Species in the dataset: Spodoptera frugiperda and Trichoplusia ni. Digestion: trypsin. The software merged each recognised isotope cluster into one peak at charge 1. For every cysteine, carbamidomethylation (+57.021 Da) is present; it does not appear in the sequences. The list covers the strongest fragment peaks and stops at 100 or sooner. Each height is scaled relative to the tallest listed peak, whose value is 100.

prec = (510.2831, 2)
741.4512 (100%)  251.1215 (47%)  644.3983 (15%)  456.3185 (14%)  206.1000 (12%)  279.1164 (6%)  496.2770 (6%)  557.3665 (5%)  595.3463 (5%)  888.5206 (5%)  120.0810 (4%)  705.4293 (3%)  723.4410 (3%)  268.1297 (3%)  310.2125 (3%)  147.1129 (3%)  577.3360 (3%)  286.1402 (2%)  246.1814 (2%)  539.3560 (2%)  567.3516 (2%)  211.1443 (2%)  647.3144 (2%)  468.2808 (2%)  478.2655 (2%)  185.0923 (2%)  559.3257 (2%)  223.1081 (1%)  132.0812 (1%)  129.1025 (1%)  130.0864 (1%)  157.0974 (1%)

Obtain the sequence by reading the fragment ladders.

The precursor at m/z 510.2831, charge 2+, has a neutral mass of 1018.552 Da.

y ladder, starting at 19.018 for water plus a proton, read from the C-terminus:
y1 147.1129: +128.0951 = K
y2 246.1814: +99.0685 = V
y4 456.3185: +210.1371 = a gap, perhaps L/I + P
y5 557.3665: +101.0480 = T
y6 644.3983: +87.0318 = S
y7 741.4512: +97.0529 = P
y8 888.5206: +147.0694 = F
The gap from the last y ion to the whole peptide (MH+) is 131.04, which corresponds to M

Reading, N- to C-terminus: MFPST{210.1371}VK (unresolved stretches are given as masses).

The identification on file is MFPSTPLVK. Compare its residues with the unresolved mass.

210.1371: PL, 210.137 by calculation
Total: 1018.552 Da calculated, 1018.552 Da from the precursor.

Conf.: 99%
What each peak is: 147.1129: y1 | 246.1814: y2 | 456.3185: y4 | 557.3665: y5 | 644.3983: y6 | 741.4512: y7 | 888.5206: y8 | 279.1164: b2 | 129.1025: y1-H2O | 130.0864: y1-NH3 | 539.3560: y5-H2O | 723.4410: y7-H2O | 251.1215: a2 | 157.0974: internal-PS-CO | 185.0923: internal-PS | 211.1443: internal-PL | 268.1297: internal-PST-H2O | 286.1402: internal-PST | 310.2125: internal-PLV | 496.2770: internal-PSTPL | 595.3463: internal-PSTPLV | 120.0810: immonium F